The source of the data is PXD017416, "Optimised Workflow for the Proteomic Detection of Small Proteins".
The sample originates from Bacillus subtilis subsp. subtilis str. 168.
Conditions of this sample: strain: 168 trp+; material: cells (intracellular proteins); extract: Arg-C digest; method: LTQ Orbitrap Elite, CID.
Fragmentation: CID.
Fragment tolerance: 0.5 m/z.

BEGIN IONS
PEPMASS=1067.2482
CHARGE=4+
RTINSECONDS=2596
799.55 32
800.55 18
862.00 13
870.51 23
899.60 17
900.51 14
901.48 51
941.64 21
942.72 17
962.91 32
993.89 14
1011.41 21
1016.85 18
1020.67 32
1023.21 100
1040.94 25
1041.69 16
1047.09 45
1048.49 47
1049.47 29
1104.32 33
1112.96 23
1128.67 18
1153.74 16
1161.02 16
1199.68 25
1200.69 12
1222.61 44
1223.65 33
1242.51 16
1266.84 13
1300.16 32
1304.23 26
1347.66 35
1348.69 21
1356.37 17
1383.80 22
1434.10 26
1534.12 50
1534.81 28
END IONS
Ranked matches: {"AMQEAIKDAGIAPEEIDYIN(+0.98)AHGTSTYYNDKYETMAIK": "70%", "AMQEAIKDAGIAPEEIDYINAHGTSTYYN(+0.98)DKYETMAIK": "10%"}
The fragments leave the site open.
Measured neutral mass: 4264.964 Da
What each peak is (best match): 1023.21 = y26^3+; 1534.12 = y26^2+; 1047.09 = y27^3+ or y18^2+; 1104.32 = y19^2+; 1300.16 = y22^2+; 1199.68 = b12; 1011.41 = y17^2+; 1128.67 = b11; 1161.02 = y20^2+; 1242.51 = y21^2+; 1200.69 = b12 isotope